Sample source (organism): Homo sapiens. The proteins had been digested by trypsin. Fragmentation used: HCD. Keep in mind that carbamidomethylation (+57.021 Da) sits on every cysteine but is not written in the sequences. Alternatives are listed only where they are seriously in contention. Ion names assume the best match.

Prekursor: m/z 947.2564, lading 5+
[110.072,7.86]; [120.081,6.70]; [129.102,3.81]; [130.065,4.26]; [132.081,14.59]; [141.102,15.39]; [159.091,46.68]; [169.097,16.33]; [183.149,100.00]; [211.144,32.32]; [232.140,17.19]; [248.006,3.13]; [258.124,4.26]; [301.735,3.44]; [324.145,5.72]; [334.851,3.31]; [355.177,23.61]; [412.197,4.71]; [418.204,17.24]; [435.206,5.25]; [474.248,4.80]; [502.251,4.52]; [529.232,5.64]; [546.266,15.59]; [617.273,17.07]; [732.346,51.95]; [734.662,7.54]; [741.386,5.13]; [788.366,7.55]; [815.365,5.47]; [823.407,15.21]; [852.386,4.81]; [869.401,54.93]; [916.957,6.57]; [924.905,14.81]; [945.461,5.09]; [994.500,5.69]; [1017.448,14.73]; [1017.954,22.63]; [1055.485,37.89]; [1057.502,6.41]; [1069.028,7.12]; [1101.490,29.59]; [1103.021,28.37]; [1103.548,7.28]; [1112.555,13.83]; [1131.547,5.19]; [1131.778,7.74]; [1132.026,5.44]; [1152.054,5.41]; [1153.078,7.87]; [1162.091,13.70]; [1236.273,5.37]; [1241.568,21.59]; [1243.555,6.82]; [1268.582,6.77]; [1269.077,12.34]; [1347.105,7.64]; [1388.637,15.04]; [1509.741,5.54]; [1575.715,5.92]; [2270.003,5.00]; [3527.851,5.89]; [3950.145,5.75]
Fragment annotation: 232.140 y2 +GR; 418.204 y4 +GE; 546.266 y5 +Q; 732.346 y6 +W; 869.401 y7 +H; 435.206 y7^2+; 1055.485 y8 +W; 1241.568 y9 +W; 1388.637 y10 +F; 852.386 y12^2+ +EW; 1017.448 y15^2+ +WGS; 1101.490 y17^2+ +PA; 734.662 y17^3+; 211.144 b2 +PL; 529.232 y5-NH3; 183.149 a2; 141.102 int(PA-CO); 169.097 int(PA); 258.124 int(AW); 324.145 int(HW); 355.177 int(PAW); 412.197 int(PAWG); 617.273 int(PAWFD); 110.072 immonium H; 120.081 immonium F; 159.091 immonium W; 1017.954 y15^2+ isotope
Likeliest peptide: PLPAWFDEAKFGVFIHWGVFSVPAWGSEWFWWHWQGEGR
How sure: strong
PTMs: none
Monoisotopic mass: 4731.2494 Da
Mass error: -0.8 ppm
Explained intensity: 68%
Protein match: Tissue alpha-L-fucosidase (FUCA1, P04066)
Position in protein: 48-86
Species: Homo sapiens
Precursor neutral mass: 4731.246 Da
Order taken from the database: P1-L2, P3-V22, P23-A24, W25-S27, E28-W29, G36-E37, G38-R39